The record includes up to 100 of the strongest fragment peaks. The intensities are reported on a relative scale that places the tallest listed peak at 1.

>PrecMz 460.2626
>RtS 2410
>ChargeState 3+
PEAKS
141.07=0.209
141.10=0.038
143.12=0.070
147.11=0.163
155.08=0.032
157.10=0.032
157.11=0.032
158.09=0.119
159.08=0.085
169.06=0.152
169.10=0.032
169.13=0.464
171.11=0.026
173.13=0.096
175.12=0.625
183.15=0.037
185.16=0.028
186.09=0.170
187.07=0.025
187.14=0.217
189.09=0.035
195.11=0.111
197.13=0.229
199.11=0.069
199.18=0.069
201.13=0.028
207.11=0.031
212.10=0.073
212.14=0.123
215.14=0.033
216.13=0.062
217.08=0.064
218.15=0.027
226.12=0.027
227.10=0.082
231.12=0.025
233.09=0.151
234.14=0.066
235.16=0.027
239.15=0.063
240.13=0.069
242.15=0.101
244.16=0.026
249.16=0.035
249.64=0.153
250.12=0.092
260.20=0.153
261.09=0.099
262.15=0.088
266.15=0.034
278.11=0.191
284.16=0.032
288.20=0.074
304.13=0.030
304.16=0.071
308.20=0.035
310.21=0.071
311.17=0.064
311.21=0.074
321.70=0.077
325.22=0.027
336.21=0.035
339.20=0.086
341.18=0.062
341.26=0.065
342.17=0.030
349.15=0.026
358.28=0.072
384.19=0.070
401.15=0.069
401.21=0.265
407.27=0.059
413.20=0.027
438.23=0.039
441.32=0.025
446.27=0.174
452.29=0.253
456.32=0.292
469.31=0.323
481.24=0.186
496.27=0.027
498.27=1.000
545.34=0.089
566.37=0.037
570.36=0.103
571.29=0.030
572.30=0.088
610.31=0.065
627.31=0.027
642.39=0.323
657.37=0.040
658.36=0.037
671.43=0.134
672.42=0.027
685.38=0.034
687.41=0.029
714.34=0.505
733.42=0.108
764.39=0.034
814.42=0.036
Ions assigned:
m/z 175.12: y1
m/z 304.16: y2
m/z 401.21: y3
m/z 498.27: y4
m/z 249.64: y4(2+)
m/z 627.31: y5
m/z 714.34: y6
m/z 341.26: b3
m/z 469.31: b4
m/z 235.16: b4(2+)
m/z 566.37: b5
m/z 157.11: y1-H2O
m/z 158.09: y1-NH3
m/z 384.19: y3-NH3
m/z 481.24: y4-NH3
m/z 452.29: b4-NH3
m/z 441.32: a4
m/z 266.15: int. PVS-H2O
m/z 284.16: int. PVS
m/z 339.20: int. LQP
m/z 413.20: int. PVSE
Interpretation: KVLQPVSEPPER (confidence 0.99)
Formula: C61H103N17O19
Monoisotopic mass: 1377.7616 Da
Explained intensity: 37%
Protein: Sperm acrosome associated 9 (SPACA9, F6V308)
Organism: Equus caballus
Precursor neutral mass: 1377.766 Da

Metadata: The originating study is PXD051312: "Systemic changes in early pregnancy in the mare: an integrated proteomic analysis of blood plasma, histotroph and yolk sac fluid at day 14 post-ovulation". The origin of the sample is Equus caballus. Protease used: trypsin. Method used for fragmentation: HCD.